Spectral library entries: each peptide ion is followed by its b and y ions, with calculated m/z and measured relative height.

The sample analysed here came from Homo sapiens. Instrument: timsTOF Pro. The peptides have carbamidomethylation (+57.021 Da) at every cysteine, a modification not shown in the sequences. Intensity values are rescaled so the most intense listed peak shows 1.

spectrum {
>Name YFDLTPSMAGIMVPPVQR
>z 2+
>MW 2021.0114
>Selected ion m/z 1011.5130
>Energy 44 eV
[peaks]
• 426.166 → 1.000 b3+,
• 596.352 → 1.000 y5+,
• 695.420 → 0.604 y6+,
• 826.460 → 0.812 y7+,
• 996.566 → 0.531 y9+,
• 1083.482 → 0.750 b10+,
• 1382.728 → 0.438 y13+
}

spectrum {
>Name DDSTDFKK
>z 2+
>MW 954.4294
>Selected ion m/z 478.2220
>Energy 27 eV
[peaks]
• 231.061 → 0.434 b2+,
• 318.093 → 0.486 b3+,
• 422.276 → 0.619 y3+,
• 537.303 → 0.538 y4+,
• 638.351 → 1.000 y5+,
• 725.383 → 0.457 y6+,
• 840.410 → 0.197 y7+
}

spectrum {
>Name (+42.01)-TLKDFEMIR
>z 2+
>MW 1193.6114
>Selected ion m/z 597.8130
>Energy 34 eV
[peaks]
• 288.203 → 0.802 y2+,
• 500.271 → 1.000 b4+,
• 548.286 → 0.893 y4+,
• 695.354 → 0.870 y5+,
• 810.381 → 0.527 y6+,
• 907.423 → 0.832 b7+,
• 1020.507 → 0.450 b8+
}

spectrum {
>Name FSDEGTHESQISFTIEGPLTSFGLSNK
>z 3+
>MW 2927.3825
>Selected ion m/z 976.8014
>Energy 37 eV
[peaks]
• 235.108 → 0.688 b2+,
• 348.188 → 0.403 y3+,
• 479.177 → 0.445 b4+,
• 518.293 → 0.445 y5+,
• 532.293 → 1.000 y10++,
• 559.723 → 0.430 b10++,
• 560.803 → 0.403 y11++,
• 625.325 → 0.692 y12++,
• 659.781 → 0.525 b12++,
• 681.867 → 0.517 y13++,
• 732.391 → 0.224 y14++,
• 733.315 → 0.392 b13++,
• 752.394 → 0.335 y7+,
• 783.839 → 0.232 b14++,
• 805.925 → 0.232 y15++,
• 849.441 → 0.384 y16++,
• 853.441 → 0.205 y8+,
• 903.348 → 0.274 b8+,
• 904.902 → 0.281 b16++,
• 933.413 → 0.528 b17++,
• 966.525 → 0.118 y9+,
• 1038.481 → 0.308 b19++,
• 1063.578 → 0.369 y10+,
• 1089.005 → 0.205 b20++,
• 1120.600 → 0.354 y11+,
• 1231.523 → 0.167 b11+,
• 1249.642 → 0.357 y12+,
• 1291.108 → 0.236 b24++,
• 1334.624 → 0.198 b25++,
• 1362.726 → 0.099 y13+,
• 1463.774 → 0.095 y14+
}

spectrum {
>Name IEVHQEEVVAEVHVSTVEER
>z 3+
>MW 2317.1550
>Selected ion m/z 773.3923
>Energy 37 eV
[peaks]
• 304.162 → 0.446 y2+,
• 478.743 → 0.408 y8++,
• 479.261 → 0.088 b4+,
• 528.278 → 0.504 y9++,
• 532.273 → 0.138 y4+,
• 592.799 → 0.212 y10++,
• 607.320 → 0.281 b5+,
• 628.318 → 0.281 y11++,
• 633.320 → 0.473 y5+,
• 677.852 → 0.789 y12++,
• 720.352 → 1.000 y6+,
• 727.386 → 0.173 y13++,
• 736.362 → 0.342 b6+,
• 750.378 → 0.362 b13++,
• 799.912 → 0.250 b14++,
• 819.421 → 0.362 y7+,
• 843.428 → 0.489 b15++,
• 865.405 → 0.231 b7+,
• 920.458 → 0.323 y16++,
• 956.480 → 0.104 y8+,
• 964.473 → 0.185 b8+,
• 988.987 → 0.450 y17++,
• 1038.521 → 0.461 y18++,
• 1055.548 → 0.335 y9+,
• 1063.542 → 0.254 b9+,
• 1134.579 → 0.338 b10+,
• 1184.591 → 0.285 y10+,
• 1255.628 → 0.092 y11+,
• 1263.622 → 0.104 b11+,
• 1362.690 → 0.123 b12+
}

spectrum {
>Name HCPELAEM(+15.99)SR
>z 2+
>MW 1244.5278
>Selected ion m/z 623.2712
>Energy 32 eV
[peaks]
• 538.229 → 0.960 y4+,
• 609.266 → 0.973 y5+,
• 722.350 → 0.733 y6+,
• 948.445 → 1.000 y8+,
• 1108.476 → 0.427 y9+
}

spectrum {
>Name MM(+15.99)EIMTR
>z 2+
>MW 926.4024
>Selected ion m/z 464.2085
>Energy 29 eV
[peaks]
• 276.167 → 0.423 y2+,
• 279.083 → 0.300 b2+,
• 407.207 → 0.463 y3+,
• 408.126 → 0.222 b3+,
• 520.291 → 0.919 y4+,
• 649.334 → 1.000 y5+,
• 796.369 → 0.159 y6+
}

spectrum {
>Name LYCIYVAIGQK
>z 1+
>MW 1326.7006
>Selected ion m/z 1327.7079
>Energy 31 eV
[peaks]
• 445.277 → 0.677 y4+,
• 516.314 → 0.286 y5+,
• 812.401 → 1.000 b6+,
• 1051.560 → 0.737 y9+,
• 1181.602 → 0.316 b10+
}